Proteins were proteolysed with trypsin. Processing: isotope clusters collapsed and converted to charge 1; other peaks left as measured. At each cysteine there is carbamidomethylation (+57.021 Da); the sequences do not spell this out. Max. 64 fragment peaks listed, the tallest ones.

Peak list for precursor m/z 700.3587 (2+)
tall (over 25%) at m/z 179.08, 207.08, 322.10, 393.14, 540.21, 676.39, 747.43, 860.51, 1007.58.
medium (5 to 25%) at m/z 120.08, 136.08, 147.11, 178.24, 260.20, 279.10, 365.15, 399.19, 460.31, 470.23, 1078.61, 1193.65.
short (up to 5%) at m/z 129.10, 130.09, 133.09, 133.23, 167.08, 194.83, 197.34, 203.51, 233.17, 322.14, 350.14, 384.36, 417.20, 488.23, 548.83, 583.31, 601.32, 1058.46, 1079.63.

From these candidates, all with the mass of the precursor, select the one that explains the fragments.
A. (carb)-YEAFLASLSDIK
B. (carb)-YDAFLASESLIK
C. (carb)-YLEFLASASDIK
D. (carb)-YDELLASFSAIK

B. b and y ions that find a matching peak: 4 for A, 13 for B, 4 for C and 6 for D.

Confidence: 0.90
Peak labels:
y1 +K	147.11
y2 +I	260.20
y4 +SL	460.31
y6 +SE	676.39
y7 +A	747.43
y8 +L	860.51
y9 +F	1007.58
y10 +A	1078.61
y11 +D	1193.65
b1 +(carb)-Y	207.08
b2 +D	322.10
b3 +A	393.14
b4 +F	540.21
y1-H2O	129.10
y1-NH3	130.09
a1	179.08
a3	365.15
int. SESL	417.20
F immonium	120.08
Y immonium	136.08